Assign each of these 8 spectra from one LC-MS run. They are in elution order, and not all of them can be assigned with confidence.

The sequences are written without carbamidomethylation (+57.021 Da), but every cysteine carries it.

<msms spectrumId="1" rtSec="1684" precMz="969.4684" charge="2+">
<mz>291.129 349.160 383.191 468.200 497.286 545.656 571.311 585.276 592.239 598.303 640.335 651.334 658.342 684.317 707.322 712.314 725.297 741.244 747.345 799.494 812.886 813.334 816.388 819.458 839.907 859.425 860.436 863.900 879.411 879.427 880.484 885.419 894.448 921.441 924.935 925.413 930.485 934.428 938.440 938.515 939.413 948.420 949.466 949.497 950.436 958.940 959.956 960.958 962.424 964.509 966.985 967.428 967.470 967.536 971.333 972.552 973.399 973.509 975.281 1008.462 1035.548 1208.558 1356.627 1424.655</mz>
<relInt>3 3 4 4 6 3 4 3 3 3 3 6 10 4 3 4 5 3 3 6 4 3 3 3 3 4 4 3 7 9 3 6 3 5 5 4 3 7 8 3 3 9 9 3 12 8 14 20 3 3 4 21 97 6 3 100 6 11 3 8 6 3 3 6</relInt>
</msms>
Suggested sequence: AIESISETVENNPGGHQR
Probability correct: 0.90
Fragment ions: 651.334 (y(6)), 879.411 (y(8)), 1008.462 (y(9)), 1208.558 (y(11)), 1424.655 (y(13)), 812.886 (y(15)²⁺), 930.485 (b(9)), 924.935 (y(17)-H2O²⁺), 383.191 (b(4)-H2O), 960.958 (prec-NH3²⁺)

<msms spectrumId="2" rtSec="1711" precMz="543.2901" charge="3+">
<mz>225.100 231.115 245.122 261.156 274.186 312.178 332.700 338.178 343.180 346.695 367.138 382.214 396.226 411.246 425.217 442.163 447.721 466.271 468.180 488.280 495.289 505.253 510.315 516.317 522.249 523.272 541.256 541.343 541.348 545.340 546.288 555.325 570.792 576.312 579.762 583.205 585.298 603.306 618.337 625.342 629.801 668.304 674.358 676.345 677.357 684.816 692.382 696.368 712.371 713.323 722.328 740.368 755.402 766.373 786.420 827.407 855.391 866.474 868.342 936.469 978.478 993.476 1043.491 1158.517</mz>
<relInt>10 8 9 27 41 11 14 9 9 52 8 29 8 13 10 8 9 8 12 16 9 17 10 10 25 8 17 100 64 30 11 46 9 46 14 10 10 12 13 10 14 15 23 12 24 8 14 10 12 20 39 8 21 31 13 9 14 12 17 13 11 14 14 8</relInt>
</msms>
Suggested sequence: RLVGEHAVYDVDVR
Probability correct: 0.99
Fragment ions: 274.186 (y(2)), 488.280 (y(4)), 603.306 (y(5)), 766.373 (y(6)), 936.469 (y(8)), 555.325 (b(5)), 692.382 (b(6)), 346.695 (b(6)²⁺), 382.214 (b(7)²⁺), 570.792 (b(10)²⁺), 585.298 (y(5)-H2O), 338.178 (b(6)-NH3²⁺)
Probable co-eluting peptide: SVGEVDGGDHTPFAGGK/3 at m/z 543.92, with 261.156 (y(3)), 576.312 (y(6)), 677.357 (y(7)), 1043.491 (y(11)), 1158.517 (y(12))

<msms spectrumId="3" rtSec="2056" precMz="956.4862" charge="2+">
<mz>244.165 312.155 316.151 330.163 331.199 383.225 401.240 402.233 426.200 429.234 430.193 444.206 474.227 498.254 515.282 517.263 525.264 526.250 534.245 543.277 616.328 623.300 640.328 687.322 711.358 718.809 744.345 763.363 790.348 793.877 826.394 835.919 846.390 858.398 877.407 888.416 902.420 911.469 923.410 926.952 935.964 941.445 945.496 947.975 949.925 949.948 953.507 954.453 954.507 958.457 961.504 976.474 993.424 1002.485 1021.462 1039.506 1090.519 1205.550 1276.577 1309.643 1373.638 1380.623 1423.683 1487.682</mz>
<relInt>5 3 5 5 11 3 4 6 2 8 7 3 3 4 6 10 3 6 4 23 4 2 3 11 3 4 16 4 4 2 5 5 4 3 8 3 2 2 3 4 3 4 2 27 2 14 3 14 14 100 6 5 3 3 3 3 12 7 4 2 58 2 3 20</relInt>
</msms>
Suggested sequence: QLHYQQILQGQTPDSR
Probability correct: 0.90
Fragment ions: 474.227 (y(4)), 888.416 (y(8)), 835.919 (y(14)²⁺), 911.469 (b(7)), 711.358 (b(12)-NH3²⁺), 947.975 (prec-NH3²⁺)

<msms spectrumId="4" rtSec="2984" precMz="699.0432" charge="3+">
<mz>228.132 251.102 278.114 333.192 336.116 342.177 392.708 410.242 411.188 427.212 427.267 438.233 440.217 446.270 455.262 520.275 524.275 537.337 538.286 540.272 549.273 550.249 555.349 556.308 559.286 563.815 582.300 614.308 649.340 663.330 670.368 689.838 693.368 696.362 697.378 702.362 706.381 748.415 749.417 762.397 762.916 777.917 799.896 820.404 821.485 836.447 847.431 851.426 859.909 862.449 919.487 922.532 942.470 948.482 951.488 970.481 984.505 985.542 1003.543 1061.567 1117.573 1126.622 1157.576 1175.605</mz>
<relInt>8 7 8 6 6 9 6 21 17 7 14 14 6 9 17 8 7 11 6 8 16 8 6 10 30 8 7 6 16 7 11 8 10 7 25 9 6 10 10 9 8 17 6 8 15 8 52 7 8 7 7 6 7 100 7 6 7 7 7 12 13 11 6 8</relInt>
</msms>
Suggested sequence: QLDALGGTGGVGFTPHVIEVK
Probability correct: 0.90
Fragment ions: 821.485 (y(7)), 922.532 (y(8)), 1126.622 (y(10)), 563.815 (y(10)²⁺), 670.368 (y(13)²⁺), 777.917 (y(16)²⁺), 411.188 (b(4)-NH3), 524.275 (b(5)-NH3), 951.488 (b(11)-H2O), 693.368 (prec-NH3³⁺)

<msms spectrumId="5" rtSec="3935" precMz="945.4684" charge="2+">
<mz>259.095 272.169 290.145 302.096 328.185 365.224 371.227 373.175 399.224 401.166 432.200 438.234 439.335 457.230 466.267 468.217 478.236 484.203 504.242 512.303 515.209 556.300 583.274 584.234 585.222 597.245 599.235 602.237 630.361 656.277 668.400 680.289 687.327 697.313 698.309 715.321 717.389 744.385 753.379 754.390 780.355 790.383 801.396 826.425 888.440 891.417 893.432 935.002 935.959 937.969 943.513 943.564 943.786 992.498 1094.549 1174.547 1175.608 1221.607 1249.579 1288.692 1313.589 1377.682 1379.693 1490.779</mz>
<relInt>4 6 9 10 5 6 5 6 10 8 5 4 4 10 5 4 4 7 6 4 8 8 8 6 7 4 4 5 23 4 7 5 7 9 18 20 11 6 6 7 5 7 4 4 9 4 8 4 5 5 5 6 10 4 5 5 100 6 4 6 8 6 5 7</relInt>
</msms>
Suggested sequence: DDAVNSLPDFVSPPAFAK
Probability correct: 0.90
Fragment ions: 365.224 (y(3)), 630.361 (y(6)), 717.389 (y(7)), 1175.608 (y(11)), 1288.692 (y(12)), 302.096 (b(3)), 401.166 (b(4)), 515.209 (b(5)), 602.237 (b(6)), 715.321 (b(7)), 584.234 (b(6)-H2O), 585.222 (b(6)-NH3), 697.313 (b(7)-H2O), 698.309 (b(7)-NH3), 687.327 (a(7))

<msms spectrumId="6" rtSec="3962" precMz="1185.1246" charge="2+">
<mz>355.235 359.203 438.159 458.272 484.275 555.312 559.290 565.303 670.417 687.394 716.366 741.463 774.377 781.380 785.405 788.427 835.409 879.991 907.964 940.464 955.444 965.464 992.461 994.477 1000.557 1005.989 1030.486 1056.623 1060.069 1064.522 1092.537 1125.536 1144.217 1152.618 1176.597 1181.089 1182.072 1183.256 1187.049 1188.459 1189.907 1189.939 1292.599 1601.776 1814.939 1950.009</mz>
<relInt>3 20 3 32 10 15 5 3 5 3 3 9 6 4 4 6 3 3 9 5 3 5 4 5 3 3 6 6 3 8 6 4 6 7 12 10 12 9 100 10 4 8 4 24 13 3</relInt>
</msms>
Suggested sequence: IPVSSAPPGSWVLIEGVDASIM[+15.9949]K
Probability correct: 0.60
Fragment ions: 565.303 (y(5)), 965.464 (y(9)), 1814.939 (y(17)), 907.964 (y(17)²⁺), 484.275 (b(5)), 555.312 (b(6)), 788.427 (b(9)-H2O), 1176.597 (prec-NH3²⁺)

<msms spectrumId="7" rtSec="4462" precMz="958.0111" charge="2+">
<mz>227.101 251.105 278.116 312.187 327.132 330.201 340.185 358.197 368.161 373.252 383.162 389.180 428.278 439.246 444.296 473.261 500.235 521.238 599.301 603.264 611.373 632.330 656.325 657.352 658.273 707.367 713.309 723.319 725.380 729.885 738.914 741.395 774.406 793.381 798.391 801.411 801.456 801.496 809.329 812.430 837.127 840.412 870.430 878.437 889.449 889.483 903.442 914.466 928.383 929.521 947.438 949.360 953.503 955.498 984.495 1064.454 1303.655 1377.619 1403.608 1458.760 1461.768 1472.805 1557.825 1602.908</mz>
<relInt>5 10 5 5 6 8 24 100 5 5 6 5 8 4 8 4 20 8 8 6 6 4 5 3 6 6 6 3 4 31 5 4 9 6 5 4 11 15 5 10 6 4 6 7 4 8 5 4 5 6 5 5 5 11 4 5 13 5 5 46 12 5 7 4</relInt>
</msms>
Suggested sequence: [+42.0106]-TTIVPTSEENPFLAVVR
Probability correct: 0.90
Fragment ions: 373.252 (y(3)), 444.296 (y(4)), 801.496 (y(7)), 1458.760 (y(13)), 729.885 (y(13)²⁺), 1557.825 (y(14)), 358.197 (b(3)), 227.101 (b(2)-H2O), 340.185 (b(3)-H2O), 330.201 (a(3))

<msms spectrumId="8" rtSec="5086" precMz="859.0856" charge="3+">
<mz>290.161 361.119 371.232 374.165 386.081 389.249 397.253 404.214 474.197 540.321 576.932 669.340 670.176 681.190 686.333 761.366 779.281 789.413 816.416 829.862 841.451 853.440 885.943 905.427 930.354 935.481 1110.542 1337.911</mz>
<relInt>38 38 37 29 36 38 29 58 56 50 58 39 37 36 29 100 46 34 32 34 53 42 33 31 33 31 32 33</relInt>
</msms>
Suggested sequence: DMNIQDTEIVDLVSQIEEVEQK
Probability correct: 0.60
Fragment ions: 404.214 (y(3)), 761.366 (y(6)), 361.119 (b(3)), 474.197 (b(4)), 930.354 (b(8)-NH3)

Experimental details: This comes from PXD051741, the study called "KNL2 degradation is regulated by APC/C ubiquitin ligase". Taxon: Arabidopsis thaliana. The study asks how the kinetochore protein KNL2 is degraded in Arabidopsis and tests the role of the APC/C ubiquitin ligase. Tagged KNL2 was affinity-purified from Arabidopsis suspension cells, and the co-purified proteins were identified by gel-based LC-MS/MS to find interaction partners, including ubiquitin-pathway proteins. GS-tagged KNL2 was affinity-purified on IgG magnetic beads from PSB-D cell extracts, separated by SDS-PAGE, and the gel lanes were sliced and digested in-gel with trypsin. Peptides were run on a C18 nanoLC coupled to a maXis plus UHR-QTOF with DDA and CID. Peptides were generated by digestion with trypsin. The measurements were made on maXis.